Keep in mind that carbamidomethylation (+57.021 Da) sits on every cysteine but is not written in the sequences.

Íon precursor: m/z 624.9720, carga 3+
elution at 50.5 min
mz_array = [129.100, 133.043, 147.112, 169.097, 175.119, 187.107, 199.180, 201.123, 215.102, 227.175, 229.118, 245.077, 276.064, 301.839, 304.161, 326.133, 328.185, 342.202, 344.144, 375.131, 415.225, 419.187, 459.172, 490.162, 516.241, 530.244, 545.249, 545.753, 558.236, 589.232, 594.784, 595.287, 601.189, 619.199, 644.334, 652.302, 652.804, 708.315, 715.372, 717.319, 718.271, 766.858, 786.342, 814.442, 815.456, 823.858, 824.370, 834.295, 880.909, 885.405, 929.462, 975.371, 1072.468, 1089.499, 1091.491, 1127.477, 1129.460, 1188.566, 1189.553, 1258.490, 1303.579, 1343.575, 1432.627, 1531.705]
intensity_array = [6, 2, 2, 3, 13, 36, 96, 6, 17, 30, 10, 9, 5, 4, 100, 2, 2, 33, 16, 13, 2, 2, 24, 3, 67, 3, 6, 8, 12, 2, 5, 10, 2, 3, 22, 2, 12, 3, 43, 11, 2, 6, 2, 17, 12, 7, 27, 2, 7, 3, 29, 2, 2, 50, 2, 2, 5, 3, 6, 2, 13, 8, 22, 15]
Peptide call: LLDVEDVCDVAKPDER
ID confidence: near certain, 99%
PTMs: only the fixed ones
Formula: C78H129N21O30S
Error: +0.4 ppm
Share of listed intensity explained: 81%
Bonds covered: 14 of 15
From protein: Alpha-actinin (SMACR_02191, A0A8S8ZRK7)
Protein positions: 567-582
Neutral mass: 1871.894 Da
Order not shown by the fragments: none
Interpreted peaks:
304.161: y2
199.180: a2
516.241: y4
1089.499: y9
715.372: y6
187.107: int DV-CO
342.202: b3
227.175: b2
929.462: y8
459.172: int DVED
644.334: y5
1432.627: y12
814.442: y7
215.102: int DV
344.144: int DVE
1531.705: y13
175.119: y1
1303.579: y11
375.131: int DVC
229.118: int LD
245.077: int ED
823.858: y14 2+
201.123: int LD-CO
545.249: y9 2+
276.064: int CD
594.784: y10 2+
1188.566: y10
708.315: y12-NH3 2+
490.162: int DVCD
652.302: y11 2+
133.043: immonium C(cam)
419.187: y3
1072.468: y9-NH3
326.133: int DVE-H2O
328.185: int LDV

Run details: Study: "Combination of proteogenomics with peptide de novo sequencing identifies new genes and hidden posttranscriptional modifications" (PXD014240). In terms of species, the sample is from Sordaria macrospora. Conditions of this sample: strain: R19027 (wild type); genotype: wild type; genome: PRJNA391581; material: mycelium; time: 7 days; medium: BMM liquid medium; method: trypsin digestion, pH 8. Proteins were subjected to digestion with trypsin.